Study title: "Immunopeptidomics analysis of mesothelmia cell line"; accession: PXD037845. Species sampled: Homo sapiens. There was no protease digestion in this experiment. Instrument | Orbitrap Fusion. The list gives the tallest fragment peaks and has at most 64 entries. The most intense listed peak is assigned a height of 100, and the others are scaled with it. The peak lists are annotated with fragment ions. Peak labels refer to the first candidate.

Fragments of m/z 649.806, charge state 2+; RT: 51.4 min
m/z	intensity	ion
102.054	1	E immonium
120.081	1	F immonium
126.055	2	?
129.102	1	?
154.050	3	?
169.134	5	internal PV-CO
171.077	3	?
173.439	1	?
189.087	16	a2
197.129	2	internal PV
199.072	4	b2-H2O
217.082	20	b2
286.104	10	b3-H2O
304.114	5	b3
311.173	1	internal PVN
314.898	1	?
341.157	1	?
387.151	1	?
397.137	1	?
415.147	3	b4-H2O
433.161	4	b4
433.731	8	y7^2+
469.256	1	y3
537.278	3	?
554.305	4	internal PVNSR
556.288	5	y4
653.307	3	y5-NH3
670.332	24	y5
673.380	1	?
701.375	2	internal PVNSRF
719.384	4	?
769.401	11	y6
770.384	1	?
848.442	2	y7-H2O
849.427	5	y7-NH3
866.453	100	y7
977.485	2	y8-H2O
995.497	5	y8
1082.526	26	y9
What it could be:
* SESEPVNSRFF: 99%
Modified residues: none
Monoisotopic mass: 1297.5939 Da
Bond coverage: 7 of 10
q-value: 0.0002
Source protein: Protocadherin Fat 4 (FAT4, Q6V0I7)
Protein positions: 1006-1016
Species: Homo sapiens
Precursor neutral mass: 1297.597 Da
Order not shown by the fragments: S1-E2, R9-F11